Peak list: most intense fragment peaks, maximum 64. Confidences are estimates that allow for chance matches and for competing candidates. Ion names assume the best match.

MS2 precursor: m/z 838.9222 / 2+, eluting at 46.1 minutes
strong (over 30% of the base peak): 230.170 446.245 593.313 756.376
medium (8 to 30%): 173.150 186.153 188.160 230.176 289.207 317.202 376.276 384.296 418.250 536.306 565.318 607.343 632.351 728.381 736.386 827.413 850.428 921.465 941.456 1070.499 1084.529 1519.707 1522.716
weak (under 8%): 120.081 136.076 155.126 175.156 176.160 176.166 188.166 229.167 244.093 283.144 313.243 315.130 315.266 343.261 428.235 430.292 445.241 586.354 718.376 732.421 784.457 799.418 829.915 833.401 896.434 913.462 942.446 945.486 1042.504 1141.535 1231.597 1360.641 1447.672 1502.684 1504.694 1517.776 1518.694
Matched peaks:
376.28	y1 +K[TMT6plex]
536.31	y2 +C[Carbamidomethyl]
607.34	y3 +A
736.39	y4 +E
850.43	y5 +N
921.47	y6 +A
1084.53	y7 +Y
1231.60	y8 +F
1360.64	y9 +E
317.20	b1 +[TMT6plex]-S
446.25	b2 +E
593.31	b3 +F
756.38	b4 +Y
827.41	b5 +A
941.46	b6 +N
1070.50	b7 +E
1141.54	b8 +A
718.38	y4-H2O
833.40	y5-NH3
428.24	b2-H2O
289.21	a1
418.25	a2
565.32	a3
728.38	a4
799.42	a5
913.46	a6
1042.50	a7
829.92	precursor-H2O(2+)
244.09	int NE
315.13	int ANE
120.08	imm. F
136.08	imm. Y
230.17	intact tag
Peptide matches:
1. [TMT6plex]-SEFYANEAC[Carbamidomethyl]K[TMT6plex] - high
Precursor error: +1.0 ppm; Share of listed intensity explained: 77%

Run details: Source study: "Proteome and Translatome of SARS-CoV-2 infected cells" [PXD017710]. Origin (species): Homo sapiens. Conditions of this sample: run type: fraction series; material: cells; fraction: 3. The digesting enzyme was trypsin. MS/MS on Q Exactive HF, fragmentation by HCD.